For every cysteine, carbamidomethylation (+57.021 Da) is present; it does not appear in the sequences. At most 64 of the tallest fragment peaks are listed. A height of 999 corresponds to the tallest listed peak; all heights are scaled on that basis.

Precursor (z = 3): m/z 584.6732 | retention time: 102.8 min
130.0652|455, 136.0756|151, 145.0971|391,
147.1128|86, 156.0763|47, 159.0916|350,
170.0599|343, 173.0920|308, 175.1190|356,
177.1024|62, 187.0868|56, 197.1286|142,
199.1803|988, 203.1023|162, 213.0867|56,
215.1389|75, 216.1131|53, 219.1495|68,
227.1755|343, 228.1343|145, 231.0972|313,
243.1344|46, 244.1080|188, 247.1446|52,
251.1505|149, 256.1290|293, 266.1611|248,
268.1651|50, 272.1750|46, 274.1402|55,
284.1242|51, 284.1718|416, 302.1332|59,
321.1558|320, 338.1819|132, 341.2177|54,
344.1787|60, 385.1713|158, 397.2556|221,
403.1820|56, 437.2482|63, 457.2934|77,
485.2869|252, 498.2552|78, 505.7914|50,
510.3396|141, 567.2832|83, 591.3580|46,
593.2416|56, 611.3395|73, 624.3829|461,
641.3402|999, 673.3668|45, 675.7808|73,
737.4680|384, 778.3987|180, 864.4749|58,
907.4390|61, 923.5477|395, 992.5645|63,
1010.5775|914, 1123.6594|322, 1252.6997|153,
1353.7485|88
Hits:
1. ILTATELSWINLLHK (99%)
Mods: none
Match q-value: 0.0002
Observed mass: 1750.998 Da
Order taken from the database: T3-A4
Matched peaks: 145.0971 int TA-28, 147.1128 y1, 159.0916 W immonium, 173.0920 int TA, 197.1286 int LT-18, 199.1803 a2, 203.1023 int TE-28, 213.0867 int TE-18, 215.1389 int LT, 227.1755 b2, 228.1343 int IN, 231.0972 int TE, 243.1344 int EL, 251.1505 int LH, 256.1290 int TAT-18, 266.1611 y2-18, 274.1402 int TAT, 284.1242 int ATE-18, 284.1718 y2, 302.1332 int ATE, 341.2177 int INL, 344.1787 int TEL, 397.2556 y3, 403.1820 int TATE, 505.7914 y8(2+), 510.3396 y4, 611.3395 b6-18, 624.3829 y5, 737.4680 y6, 923.5477 y7, 992.5645 y8-18, 1010.5775 y8, 1123.6594 y9, 1252.6997 y10, 1353.7485 y11

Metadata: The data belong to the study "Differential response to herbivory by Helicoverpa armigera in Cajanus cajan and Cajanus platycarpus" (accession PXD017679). organism=Cajanus cajan. Experimental condition: material: leaf. The digest was prepared with trypsin. Instrument: Q Exactive HF.